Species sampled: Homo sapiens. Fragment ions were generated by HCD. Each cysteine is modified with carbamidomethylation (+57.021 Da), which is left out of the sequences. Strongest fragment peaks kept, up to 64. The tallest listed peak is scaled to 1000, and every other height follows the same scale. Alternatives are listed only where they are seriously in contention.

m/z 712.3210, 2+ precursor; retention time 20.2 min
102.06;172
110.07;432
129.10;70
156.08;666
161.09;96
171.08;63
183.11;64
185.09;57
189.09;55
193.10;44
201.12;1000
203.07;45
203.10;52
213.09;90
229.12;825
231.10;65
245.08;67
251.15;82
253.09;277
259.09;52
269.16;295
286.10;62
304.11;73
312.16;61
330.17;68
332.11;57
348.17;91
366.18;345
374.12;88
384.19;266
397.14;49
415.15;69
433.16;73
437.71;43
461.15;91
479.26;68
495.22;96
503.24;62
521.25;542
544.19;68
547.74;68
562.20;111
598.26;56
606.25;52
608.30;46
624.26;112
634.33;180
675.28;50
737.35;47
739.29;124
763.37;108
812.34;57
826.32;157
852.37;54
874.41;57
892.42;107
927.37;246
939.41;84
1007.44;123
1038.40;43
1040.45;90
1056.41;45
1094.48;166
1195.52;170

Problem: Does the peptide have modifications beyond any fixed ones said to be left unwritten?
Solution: No reportable modification.

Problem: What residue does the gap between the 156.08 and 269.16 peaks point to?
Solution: The residue mass of leucine or isoleucine (L/I) is 113.08, which matches the gap of 113.08.

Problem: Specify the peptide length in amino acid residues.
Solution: 12 residues long.

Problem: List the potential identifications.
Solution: VETSDEEIHDLH (99%)

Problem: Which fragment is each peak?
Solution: 201.12 a2 | 229.12 b2 | 156.08 y1 | 521.25 y4 | 110.07 immonium H | 366.18 y3-H2O | 269.16 y2 | 253.09 int(HD) | 384.19 y3 | 634.33 y5 | 102.06 immonium E | 1195.52 y10 | 1094.48 y9 | 1007.44 y8 | 763.37 y6 | 892.42 y7 | 161.09 int(TS-CO) | 495.22 y8-H2O++ | 461.15 int(SDEE) | 1040.45 b9 | 213.09 int(ET-H2O) | 374.12 int(DEE) | 251.15 y2-H2O | 304.11 int(TSD) | 433.16 int(ETSD) | 547.74 y9++ | 479.26 int(IHDL) | 330.17 b3 | 245.08 int(DE) | 231.10 int(ET) | 171.08 int(TS-H2O) | 503.24 y4-H2O | 286.10 int(TSD-H2O) | 312.16 b3-H2O | 332.11 int(SDE) | 874.41 y7-H2O | 598.26 y10++ | 189.09 int(TS) | 259.09 int(EE) | 203.10 int(ET-CO) | 203.07 int(SD) | 437.71 y7-H2O++

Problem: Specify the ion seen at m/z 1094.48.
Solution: The peak at m/z 1094.48 belongs to y9, i.e. the last 9 residues (SDEEIHDLH), charge 1+.

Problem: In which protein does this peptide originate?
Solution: Epoxide hydrolase 1 (EPHX1, P07099), residues 53 to 64.

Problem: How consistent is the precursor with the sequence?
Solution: Computed m/z 712.3204, giving +0.8 ppm error.

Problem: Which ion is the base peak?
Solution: The peak at m/z 201.12 belongs to a2, i.e. the first 2 residues (VE), charge 1+, minus CO.